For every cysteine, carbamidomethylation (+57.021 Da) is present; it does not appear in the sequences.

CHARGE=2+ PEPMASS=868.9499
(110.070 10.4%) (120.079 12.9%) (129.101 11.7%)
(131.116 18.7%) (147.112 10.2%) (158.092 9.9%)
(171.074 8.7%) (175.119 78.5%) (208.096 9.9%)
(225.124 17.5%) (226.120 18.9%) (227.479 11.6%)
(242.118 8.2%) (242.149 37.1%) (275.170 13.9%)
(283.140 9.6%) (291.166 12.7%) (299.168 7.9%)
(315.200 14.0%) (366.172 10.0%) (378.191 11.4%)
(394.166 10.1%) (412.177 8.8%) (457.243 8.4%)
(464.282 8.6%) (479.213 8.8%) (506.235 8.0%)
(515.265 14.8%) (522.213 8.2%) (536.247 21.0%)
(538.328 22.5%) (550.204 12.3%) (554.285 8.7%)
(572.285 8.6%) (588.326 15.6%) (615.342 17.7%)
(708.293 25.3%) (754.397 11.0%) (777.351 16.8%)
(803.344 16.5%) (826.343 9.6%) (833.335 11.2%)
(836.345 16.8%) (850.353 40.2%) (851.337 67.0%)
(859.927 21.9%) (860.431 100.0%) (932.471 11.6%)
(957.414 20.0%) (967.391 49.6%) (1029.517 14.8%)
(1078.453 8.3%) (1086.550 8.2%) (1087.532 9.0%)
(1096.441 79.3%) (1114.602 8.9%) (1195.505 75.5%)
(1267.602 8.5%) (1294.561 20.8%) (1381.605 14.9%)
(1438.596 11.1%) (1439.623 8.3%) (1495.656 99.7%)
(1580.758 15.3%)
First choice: RISIAGGSCVIGGGYGGR (confidence 0.60) / another sequence or form (confidence 0.40)
Neutral mass: 1735.885 Da
Ions assigned: y1-NH3 158.09 | y1 175.12 | parent-H2O²⁺ 859.93 | parent-NH3²⁺ 860.43 | b11 1114.60 | y14 1267.60 | y17 1580.76

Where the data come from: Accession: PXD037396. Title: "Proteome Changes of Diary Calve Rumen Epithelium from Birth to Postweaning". In terms of species, the sample is from Bos taurus. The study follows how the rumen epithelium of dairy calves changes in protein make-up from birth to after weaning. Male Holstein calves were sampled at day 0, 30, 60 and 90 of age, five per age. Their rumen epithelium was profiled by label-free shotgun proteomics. Sample details: strain: Holstein; material: rumen epithelium. Enzyme: trypsin. Setup: Q Exactive HF, HCD.